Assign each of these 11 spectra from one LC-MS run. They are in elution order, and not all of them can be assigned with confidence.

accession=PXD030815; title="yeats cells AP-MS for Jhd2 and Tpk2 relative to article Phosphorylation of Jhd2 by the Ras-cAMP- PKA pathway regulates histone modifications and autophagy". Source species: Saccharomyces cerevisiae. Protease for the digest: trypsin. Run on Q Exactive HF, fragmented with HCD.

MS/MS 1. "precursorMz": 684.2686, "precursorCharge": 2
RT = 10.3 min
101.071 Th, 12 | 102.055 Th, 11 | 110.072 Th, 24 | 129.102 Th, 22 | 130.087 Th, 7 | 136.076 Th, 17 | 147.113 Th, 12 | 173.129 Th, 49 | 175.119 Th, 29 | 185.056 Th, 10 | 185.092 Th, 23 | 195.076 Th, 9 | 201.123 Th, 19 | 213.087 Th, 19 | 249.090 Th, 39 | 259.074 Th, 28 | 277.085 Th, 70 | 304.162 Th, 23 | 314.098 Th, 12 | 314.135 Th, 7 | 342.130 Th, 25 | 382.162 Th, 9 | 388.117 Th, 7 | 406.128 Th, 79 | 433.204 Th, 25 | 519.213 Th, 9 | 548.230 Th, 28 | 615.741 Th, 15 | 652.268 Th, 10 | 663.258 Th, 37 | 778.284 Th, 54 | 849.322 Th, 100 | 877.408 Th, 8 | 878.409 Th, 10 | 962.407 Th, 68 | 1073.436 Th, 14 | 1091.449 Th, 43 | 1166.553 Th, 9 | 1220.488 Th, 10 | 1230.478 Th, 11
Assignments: 175.119: y1 +R, 304.162: y2 +E, 433.204: y3 +E, 548.230: y4 +D, 663.258: y5 +D, 778.284: y6 +D, 849.322: y7 +A, 962.407: y8 +L, 1091.449: y9 +E, 1220.488: y10 +E, 277.085: b2 +M(+15.99)E, 406.128: b3 +E, 519.213: b4 +L, 1073.436: y9-H2O, 213.087: b2-CH4SO, 259.074: b2-H2O, 342.130: b3-CH4SO, 388.117: b3-H2O, 249.090: a2, 652.268: precursor-CH4SO++, 102.055: E immonium
Match: M(+15.99)EELADDDEER
Confidence: very strong, 99%
Modified residues: oxidation on M1 | Calculated monoisotopic mass: 1366.5195 Da | Source protein: Large ribosomal subunit protein uL18 (RPL5, P26321) | Taxon: Saccharomyces cerevisiae | Observed mass: 1366.523 Da

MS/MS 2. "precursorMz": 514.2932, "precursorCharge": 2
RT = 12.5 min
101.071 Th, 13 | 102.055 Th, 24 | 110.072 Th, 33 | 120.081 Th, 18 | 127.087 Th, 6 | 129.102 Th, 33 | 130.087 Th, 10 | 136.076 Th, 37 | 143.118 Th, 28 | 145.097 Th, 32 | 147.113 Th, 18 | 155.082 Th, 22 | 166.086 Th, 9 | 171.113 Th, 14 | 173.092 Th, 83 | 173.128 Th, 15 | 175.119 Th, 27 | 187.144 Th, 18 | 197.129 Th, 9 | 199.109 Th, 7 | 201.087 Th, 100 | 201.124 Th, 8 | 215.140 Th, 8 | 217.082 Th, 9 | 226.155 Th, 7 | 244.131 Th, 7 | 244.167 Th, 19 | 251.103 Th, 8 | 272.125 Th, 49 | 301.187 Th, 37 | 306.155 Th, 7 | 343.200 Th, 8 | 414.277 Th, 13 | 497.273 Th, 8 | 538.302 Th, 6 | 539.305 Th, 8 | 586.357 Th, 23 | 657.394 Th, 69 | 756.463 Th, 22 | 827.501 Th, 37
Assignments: 147.113: y1 +K, 244.167: y2 +P, 301.187: y3 +G, 414.277: y4 +L, 586.357: y6 +AT, 657.394: y7 +A, 756.463: y8 +V, 827.501: y9 +A, 201.087: b2 +AE, 272.125: b3 +A, 129.102: y1-H2O, 130.087: y1-NH3, 226.155: y2-H2O, 173.092: a2, 244.131: a3, 127.087: internal GP-CO, 143.118: internal AV-CO, 155.082: internal GP, 171.113: internal AV, 187.144: internal TL-CO, 197.129: internal TL-H2O, 215.140: internal TL, 343.200: internal VAAT, 102.055: E immonium
Match: AEAVAATLGPK
Confidence: very strong, 99%
Modified residues: none | Calculated monoisotopic mass: 1026.5710 Da | Source protein: Heat shock protein 60, mitochondrial (HSP60, P19882) | Taxon: Saccharomyces cerevisiae | Observed mass: 1026.572 Da

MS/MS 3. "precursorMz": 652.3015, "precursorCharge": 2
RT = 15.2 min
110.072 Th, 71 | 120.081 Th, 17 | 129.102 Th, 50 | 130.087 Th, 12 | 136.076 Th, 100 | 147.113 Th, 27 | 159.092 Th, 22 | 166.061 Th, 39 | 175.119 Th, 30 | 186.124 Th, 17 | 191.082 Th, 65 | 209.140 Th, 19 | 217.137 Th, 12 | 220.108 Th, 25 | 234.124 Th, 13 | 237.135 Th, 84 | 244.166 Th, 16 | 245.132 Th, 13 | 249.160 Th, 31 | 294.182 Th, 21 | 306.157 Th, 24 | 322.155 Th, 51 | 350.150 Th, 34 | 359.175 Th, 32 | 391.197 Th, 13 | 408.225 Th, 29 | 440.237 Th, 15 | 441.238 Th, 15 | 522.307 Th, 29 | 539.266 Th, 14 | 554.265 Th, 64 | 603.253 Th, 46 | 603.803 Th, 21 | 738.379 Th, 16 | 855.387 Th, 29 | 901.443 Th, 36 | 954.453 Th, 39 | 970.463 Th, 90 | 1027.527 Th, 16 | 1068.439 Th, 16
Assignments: 147.113: y1 +K, 855.387: y7, 954.453: y8 +V, 350.150: b2 +YW, 129.102: y1-H2O, 130.087: y1-NH3, 322.155: a2, 136.076: Y immonium, 159.092: W immonium
Match: YWVNQDSTYK
Confidence: moderate, 75%
Observed mass: 1302.588 Da

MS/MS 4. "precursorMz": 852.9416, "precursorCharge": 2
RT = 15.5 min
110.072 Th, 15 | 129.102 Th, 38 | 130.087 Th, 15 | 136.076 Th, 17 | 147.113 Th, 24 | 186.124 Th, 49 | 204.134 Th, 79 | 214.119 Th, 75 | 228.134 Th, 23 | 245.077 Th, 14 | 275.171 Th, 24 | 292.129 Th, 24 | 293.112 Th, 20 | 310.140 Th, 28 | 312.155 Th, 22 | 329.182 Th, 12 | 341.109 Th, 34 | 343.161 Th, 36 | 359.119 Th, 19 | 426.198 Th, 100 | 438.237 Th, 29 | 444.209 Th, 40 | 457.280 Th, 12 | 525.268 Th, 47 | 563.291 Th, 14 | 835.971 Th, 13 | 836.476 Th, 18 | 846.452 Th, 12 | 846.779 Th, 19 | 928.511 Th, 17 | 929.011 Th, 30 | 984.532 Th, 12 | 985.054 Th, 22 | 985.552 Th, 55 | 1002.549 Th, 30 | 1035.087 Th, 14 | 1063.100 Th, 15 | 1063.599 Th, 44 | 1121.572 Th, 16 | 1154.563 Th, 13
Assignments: 147.113: y1 +K, 204.134: y2 +G, 275.171: y3 +A, 438.237: y4 +Y, 1121.572: y10, 1154.563: b11, 129.102: y1-H2O, 130.087: y1-NH3, 186.124: y2-H2O, 292.129: internal YAG, 110.072: H immonium, 136.076: Y immonium
Match: IANEGVHTGQFIYAGK
Confidence: strong, 90%
Modified residues: none | Calculated monoisotopic mass: 1703.8631 Da | Source protein: Large ribosomal subunit protein uL2B (RPL2B, P0CX46) | Taxon: Saccharomyces cerevisiae | Observed mass: 1703.869 Da

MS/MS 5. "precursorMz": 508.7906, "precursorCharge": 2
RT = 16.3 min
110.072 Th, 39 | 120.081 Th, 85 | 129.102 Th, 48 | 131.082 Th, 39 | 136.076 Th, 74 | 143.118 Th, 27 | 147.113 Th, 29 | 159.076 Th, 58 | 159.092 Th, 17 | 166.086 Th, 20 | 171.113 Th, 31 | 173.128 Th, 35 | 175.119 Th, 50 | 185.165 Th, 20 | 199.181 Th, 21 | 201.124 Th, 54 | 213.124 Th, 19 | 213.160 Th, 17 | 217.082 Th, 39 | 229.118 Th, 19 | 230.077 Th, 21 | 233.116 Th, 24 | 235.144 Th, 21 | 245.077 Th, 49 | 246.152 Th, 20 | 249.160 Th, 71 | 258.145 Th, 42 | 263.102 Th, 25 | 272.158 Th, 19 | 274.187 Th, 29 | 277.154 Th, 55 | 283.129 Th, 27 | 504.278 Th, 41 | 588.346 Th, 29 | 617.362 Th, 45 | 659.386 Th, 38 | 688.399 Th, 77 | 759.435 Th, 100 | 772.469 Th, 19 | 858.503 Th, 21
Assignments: 175.119: y1 +R, 274.187: y2 +V, 504.278: y4 +TE, 617.362: y5 +L, 688.399: y6 +A, 759.435: y7 +A, 858.503: y8 +V, 159.076: b2 +SA, 258.145: b3 +V, 131.082: a2
Match: SAVAALTEVR
Confidence: very strong, 99%
Modified residues: none | Calculated monoisotopic mass: 1015.5662 Da | Observed mass: 1015.567 Da

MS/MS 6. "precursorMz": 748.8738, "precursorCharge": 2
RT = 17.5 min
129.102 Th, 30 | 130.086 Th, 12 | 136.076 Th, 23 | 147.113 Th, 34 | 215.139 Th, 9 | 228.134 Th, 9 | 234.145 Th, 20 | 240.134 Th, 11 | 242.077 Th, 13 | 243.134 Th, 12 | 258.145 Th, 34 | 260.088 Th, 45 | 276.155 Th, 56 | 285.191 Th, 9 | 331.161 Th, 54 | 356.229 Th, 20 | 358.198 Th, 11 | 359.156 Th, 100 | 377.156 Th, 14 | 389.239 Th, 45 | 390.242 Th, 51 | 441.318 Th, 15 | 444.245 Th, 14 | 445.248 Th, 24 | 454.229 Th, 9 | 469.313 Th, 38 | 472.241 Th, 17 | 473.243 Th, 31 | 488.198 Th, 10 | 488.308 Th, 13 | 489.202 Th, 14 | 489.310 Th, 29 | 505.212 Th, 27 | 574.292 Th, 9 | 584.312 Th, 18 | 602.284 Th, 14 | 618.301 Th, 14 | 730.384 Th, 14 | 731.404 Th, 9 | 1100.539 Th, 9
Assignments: 147.113: y1 +K, 234.145: y2 +S, 454.229: y4 +GY, 584.312: y10++, 1100.539: b10, 129.102: y1-H2O, 130.086: y1-NH3, 136.076: Y immonium
Match: VDDLRPEFAGYSK
Confidence: strong, 85%
Modified residues: none | Calculated monoisotopic mass: 1495.7307 Da | Source protein: Small ribosomal subunit protein RACK1 (ASC1, P38011) | Taxon: Saccharomyces cerevisiae | Observed mass: 1495.733 Da

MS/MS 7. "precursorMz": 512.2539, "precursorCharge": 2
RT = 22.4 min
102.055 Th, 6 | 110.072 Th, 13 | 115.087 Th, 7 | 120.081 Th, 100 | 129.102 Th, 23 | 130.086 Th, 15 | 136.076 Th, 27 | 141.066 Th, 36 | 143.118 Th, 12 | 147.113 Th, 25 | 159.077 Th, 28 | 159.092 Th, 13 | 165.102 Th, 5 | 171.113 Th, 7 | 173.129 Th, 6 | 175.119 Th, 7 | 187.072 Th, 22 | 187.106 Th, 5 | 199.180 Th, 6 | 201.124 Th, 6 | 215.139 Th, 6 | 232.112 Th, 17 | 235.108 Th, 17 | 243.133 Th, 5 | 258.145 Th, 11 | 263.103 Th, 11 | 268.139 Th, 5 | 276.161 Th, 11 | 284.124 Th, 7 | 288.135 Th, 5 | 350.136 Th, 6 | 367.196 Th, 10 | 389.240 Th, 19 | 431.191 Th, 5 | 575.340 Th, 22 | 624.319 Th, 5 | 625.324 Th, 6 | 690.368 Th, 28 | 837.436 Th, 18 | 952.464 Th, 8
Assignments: 147.113: y1 +K, 389.240: y3 +LE, 575.340: y5 +SV, 690.368: y6 +D, 837.436: y7 +F, 952.464: y8 +D, 187.072: b2 +AD, 129.102: y1-H2O, 130.086: y1-NH3, 258.145: y2-H2O, 159.077: a2, 187.106: internal SV, 215.139: internal LE-CO, 235.108: internal DF-CO, 243.133: internal LE, 263.103: internal DF, 350.136: internal FDS, 102.055: E immonium, 120.081: F immonium
Match: ADFDSVLEK
Confidence: very strong, 99%
Modified residues: none | Calculated monoisotopic mass: 1022.4920 Da | Source protein: Clustered mitochondria protein 1 (CLU1, Q03690) | Taxon: Saccharomyces cerevisiae | Observed mass: 1022.493 Da

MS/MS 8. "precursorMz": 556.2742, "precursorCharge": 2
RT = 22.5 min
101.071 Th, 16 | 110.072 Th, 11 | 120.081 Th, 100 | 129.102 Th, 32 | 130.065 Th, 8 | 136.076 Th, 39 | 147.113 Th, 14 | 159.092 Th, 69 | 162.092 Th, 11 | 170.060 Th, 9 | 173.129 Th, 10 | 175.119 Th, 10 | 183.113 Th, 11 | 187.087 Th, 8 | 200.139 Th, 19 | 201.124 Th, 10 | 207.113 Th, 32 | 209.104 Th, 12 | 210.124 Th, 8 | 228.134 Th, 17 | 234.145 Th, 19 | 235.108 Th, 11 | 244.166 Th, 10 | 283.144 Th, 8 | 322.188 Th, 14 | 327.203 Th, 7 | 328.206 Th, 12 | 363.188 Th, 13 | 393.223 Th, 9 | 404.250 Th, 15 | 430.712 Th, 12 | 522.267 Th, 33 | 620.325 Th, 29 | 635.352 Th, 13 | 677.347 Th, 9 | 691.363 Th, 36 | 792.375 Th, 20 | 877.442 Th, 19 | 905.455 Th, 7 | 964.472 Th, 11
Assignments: 147.113: y1 +K, 234.145: y2 +S, 404.250: y4 +GI, 620.325: y6 +SE, 691.363: y7 +A, 877.442: y8 +W, 964.472: y9 +S, 235.108: b2 +FS, 129.102: y1-H2O, 430.712: y8-NH3++, 207.113: a2, 173.129: internal IS-CO, 183.113: internal IS-H2O, 201.124: internal IS, 120.081: F immonium, 159.092: W immonium
Match: FSWASEGISK
Confidence: very strong, 99%
Modified residues: none | Calculated monoisotopic mass: 1110.5346 Da | Source protein: Small ribosomal subunit protein eS8A (RPS8A, P0CX39) | Taxon: Saccharomyces cerevisiae | Observed mass: 1110.534 Da

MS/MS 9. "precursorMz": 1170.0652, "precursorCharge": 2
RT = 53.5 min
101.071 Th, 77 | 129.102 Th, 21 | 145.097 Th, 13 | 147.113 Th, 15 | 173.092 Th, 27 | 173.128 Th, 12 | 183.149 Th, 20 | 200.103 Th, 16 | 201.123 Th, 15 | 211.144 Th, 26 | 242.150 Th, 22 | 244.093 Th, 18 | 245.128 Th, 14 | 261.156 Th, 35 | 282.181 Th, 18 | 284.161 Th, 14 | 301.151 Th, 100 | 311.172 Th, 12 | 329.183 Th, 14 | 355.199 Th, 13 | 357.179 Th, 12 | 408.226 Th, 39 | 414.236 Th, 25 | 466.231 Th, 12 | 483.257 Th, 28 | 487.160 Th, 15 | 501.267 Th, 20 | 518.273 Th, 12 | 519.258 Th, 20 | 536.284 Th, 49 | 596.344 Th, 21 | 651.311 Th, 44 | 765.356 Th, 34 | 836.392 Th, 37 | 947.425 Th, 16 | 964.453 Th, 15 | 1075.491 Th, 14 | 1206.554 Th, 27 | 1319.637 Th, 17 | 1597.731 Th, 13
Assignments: 147.113: y1 +K, 261.156: y2 +N, 408.226: y3 +F, 536.284: y4 +Q, 651.311: y5 +N(+0.98), 765.356: y6 +N, 836.392: y7 +A, 964.453: y8 +Q, 1206.554: y10 +NQ, 1319.637: y11 +L, 1597.731: y13 +DY, 173.092: b2 +TA, 301.151: b3 +Q, 414.236: b4 +L, 501.267: b5 +S, 129.102: y1-H2O, 518.273: y4-H2O, 519.258: y4-NH3, 947.425: y8-NH3, 1075.491: y9-NH3, 483.257: b5-H2O, 596.344: b6-H2O, 145.097: a2, 173.128: internal LS-CO, 200.103: internal AQ, 201.123: internal LS, 242.150: internal QL, 244.093: internal QD, 311.172: internal QLS-H2O, 329.183: internal QLS, 357.179: internal LQD, 101.071: Q immonium
Match: TAQLSLQDYLNQQANN(+0.98)QFNK
Confidence: very strong, 99%
Modified residues: deamidation on N16 | Calculated monoisotopic mass: 2338.1190 Da | Source protein: Suppressor protein STM1 (STM1, P39015) | Taxon: Saccharomyces cerevisiae | Observed mass: 2338.116 Da

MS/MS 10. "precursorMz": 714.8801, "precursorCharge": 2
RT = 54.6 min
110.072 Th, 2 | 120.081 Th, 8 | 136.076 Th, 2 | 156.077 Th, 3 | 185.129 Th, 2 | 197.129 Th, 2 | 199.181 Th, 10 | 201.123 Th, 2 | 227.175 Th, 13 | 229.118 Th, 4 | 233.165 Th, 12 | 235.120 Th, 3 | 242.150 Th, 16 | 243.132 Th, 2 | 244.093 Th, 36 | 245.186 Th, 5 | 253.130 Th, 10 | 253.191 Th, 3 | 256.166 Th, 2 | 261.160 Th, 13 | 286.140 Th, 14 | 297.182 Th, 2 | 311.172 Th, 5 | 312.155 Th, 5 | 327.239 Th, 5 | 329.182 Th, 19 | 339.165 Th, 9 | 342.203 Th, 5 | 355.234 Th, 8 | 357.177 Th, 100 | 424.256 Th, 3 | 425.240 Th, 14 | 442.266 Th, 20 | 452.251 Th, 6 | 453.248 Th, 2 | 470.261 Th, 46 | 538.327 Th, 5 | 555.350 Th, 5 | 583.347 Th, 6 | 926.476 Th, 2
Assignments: 156.077: y1 +H, 253.130: y2 +P, 453.248: y4 +TV, 926.476: y9, 261.160: b2 +IF, 235.120: y2-H2O, 233.165: a2, 110.072: H immonium, 120.081: F immonium, 136.076: Y immonium
Match: IFLEGPYGVTVPH
Confidence: moderate, 70%
Observed mass: 1427.746 Da

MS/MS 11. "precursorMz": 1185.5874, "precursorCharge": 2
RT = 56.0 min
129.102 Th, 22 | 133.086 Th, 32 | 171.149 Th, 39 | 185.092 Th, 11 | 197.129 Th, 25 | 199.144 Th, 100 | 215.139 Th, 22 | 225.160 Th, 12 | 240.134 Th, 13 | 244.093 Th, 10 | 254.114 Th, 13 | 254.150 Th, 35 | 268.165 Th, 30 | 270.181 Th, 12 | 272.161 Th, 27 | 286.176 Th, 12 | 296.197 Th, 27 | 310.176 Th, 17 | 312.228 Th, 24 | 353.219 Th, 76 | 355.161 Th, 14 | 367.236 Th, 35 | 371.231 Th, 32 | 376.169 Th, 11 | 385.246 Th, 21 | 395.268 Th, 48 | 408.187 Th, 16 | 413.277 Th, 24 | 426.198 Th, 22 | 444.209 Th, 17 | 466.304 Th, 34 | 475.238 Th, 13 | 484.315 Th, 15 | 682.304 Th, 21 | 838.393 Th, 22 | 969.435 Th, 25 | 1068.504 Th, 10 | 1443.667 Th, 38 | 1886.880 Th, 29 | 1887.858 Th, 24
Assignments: 310.176: y2 +KY, 682.304: y5 +NEE, 838.393: y7 +GV, 969.435: y8 +M, 1068.504: y9 +V, 1443.667: y12 +PMF, 1886.880: y17, 199.144: b2 +VV, 312.228: b3 +I, 413.277: b4 +T, 484.315: b5 +A, 395.268: b4-H2O, 466.304: b5-H2O, 171.149: a2, 185.092: internal PS, 197.129: internal IT-H2O, 215.139: internal IT, 244.093: internal NE, 268.165: internal ITA-H2O, 286.176: internal ITA, 376.169: internal PMF, 385.246: internal VITA, 444.209: internal PSSTA, 475.238: internal PMFV
Match: VVITAPSSTAPMFVMGVNEEKY
Confidence: strong, 90%
Modified residues: none | Calculated monoisotopic mass: 2369.1647 Da | Observed mass: 2369.160 Da